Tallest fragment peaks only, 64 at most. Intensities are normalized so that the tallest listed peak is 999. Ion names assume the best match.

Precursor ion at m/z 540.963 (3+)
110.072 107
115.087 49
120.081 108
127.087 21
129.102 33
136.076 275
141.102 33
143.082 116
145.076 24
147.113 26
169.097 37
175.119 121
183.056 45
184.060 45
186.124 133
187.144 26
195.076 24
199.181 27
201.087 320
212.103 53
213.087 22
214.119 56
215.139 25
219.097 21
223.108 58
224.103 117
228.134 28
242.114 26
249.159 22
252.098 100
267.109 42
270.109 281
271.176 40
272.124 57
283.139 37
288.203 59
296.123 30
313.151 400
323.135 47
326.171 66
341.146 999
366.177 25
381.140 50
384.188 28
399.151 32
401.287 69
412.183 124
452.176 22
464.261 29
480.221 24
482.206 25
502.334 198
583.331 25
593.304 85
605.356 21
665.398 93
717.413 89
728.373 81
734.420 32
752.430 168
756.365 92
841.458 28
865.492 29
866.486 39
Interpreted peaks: 175.119 [y1] | 288.203 [y2] | 401.287 [y3] | 502.334 [y4] | 665.398 [y5] | 752.430 [y6] | 228.134 [b2] | 464.261 [b4] | 593.304 [b5] | 756.365 [b6] | 271.176 [y2-NH3] | 734.420 [y6-H2O] | 728.373 [a6] | 366.177 [int. VHE] | 480.221 [int. NVHE] | 110.072 [Imm-H] | 136.076 [Imm-Y]
Rank 1: LNVHEYISYTLLR
Assignment confidence: secure
Elemental formula: C75H117N19O21
Share of listed intensity explained: 27%
Bond coverage: 10 of 12

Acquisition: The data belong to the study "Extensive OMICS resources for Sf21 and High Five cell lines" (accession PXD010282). The study covers Spodoptera frugiperda and Trichoplusia ni. Sample conditions: strain: Sf21; material: cells; extract: tryptic peptides, high pH reversed-phase prefractionated; method: MaxQuant Andromeda peak list, HCD FTMS. Protease for the digest: trypsin. Note that fragments of known charge are reported as if singly charged.